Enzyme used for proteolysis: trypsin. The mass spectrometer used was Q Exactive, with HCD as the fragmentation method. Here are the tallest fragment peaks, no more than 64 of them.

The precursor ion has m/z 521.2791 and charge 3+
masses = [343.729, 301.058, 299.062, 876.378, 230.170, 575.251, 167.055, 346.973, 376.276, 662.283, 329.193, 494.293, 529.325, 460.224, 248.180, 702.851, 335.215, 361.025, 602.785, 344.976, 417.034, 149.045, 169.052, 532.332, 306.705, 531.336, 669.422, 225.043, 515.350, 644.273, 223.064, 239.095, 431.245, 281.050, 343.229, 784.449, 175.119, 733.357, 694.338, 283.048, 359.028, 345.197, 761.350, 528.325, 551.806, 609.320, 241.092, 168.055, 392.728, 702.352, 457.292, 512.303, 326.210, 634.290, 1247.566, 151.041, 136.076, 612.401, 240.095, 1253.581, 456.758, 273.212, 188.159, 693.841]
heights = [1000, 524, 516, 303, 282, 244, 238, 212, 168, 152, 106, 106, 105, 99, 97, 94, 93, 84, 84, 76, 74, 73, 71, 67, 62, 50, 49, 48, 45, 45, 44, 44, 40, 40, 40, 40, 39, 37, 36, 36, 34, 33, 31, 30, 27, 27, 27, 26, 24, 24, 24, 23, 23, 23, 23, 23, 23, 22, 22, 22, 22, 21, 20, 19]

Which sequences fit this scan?
[+229.1629]-DDDSVDGPRK[+229.1629]
Probability: 0.99

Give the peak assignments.
376.276 y1+
343.729 y4++
494.293 y7++
551.806 y8++
609.320 y9++
345.197 b1+
460.224 b2+
575.251 b3+
662.283 b4+
761.350 b5+
876.378 b6+
515.350 y2-NH3+
612.401 y3-NH3+
306.705 y3-NH3++
669.422 y4-NH3+
335.215 y4-NH3++
784.449 y5-NH3+
392.728 y5-NH3++
644.273 b4-H2O+
634.290 a4+
733.357 a5+
230.170 tag ion